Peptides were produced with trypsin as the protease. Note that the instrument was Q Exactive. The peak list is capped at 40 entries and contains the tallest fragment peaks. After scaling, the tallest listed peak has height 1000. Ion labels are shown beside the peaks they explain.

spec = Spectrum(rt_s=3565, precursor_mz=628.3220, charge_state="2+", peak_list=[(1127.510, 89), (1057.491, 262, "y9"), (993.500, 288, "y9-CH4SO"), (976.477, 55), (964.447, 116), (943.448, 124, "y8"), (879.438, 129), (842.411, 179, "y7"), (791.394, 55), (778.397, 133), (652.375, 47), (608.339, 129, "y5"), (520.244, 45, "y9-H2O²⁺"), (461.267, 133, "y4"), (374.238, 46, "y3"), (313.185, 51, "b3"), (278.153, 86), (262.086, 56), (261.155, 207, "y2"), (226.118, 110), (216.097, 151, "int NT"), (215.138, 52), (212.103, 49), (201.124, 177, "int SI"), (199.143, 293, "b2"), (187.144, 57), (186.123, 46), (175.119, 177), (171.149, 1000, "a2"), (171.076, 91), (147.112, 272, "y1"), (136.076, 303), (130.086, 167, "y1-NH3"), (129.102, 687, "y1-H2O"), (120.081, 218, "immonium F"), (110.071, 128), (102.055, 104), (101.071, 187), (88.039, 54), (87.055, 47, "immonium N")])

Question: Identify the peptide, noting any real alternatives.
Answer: VVNTSM(+15.99)FSINK
Confidence: 0.99